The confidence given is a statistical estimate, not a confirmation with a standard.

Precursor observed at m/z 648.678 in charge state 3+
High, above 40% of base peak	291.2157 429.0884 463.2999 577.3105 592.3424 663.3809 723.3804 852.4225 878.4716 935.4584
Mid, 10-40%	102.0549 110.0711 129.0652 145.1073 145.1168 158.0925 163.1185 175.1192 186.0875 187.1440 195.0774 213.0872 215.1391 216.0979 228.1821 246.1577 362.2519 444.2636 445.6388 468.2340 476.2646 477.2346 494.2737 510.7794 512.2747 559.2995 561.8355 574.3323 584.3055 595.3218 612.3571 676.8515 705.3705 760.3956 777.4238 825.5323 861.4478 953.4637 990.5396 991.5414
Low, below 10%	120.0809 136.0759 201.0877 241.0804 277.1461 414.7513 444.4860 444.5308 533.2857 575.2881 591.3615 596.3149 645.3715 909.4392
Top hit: [iTRAQ4plex]-TFTTQETITNAETAK[iTRAQ4plex]
Chance of being right: 0.99
Modifications: an iTRAQ 4-plex tag on the N-terminus and an iTRAQ 4-plex tag on K15
Elemental formula: C78[13C]6H138N20[15N]2O30
Theoretical neutral mass: 1943.0091 Da
Intensity explained: 65%
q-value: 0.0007
Source protein: Glucose-6-phosphate isomerase (GPI, P06744)
Protein's organism: Homo sapiens
Observed mass: 1943.012 Da
Order not fixed by the main ion series: F2-T3
Fragment assignments: {"463.2999": "y3", "592.3424": "y4", "663.3809": "y5", "723.3804": "b5", "291.2157": "y1", "935.4584": "b7-H2O", "852.4225": "b6", "878.4716": "y7", "577.3105": "b4-H2O", "574.3323": "y4-H2O", "777.4238": "y6", "145.1073": "tag ion", "494.2737": "b3", "216.0979": "internal TN", "476.2646": "b3-H2O", "595.3218": "b4", "953.4637": "b7", "705.3705": "b5-H2O", "861.4478": "y7-NH3", "760.3956": "y6-NH3", "187.1440": "internal TI-CO", "215.1391": "internal TI", "246.1577": "b1", "186.0875": "internal NA", "158.0925": "internal NA-CO", "362.2519": "y2", "102.0549": "imm. E", "645.3715": "y5-H2O", "201.0877": "internal AE", "120.0809": "imm. F", "596.3149": "b4 isotope"}

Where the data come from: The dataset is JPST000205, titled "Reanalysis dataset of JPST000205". Species of origin: Homo sapiens. Quantitative proteomics comparing a metastatic clone of the colorectal cancer cell line HCT116 with its non-metastatic parent clone. Samples were iTRAQ 4-plex labelled (metastatic: 116/117. Experimental condition: strain: HCT116; material: cells; health: colorectal cancer; itraq mix: metastatic clone (116, 117) vs non-metastatic parent clone (114, 115). Proteins were subjected to digestion with trypsin. Source instrument: LTQ Orbitrap Velos.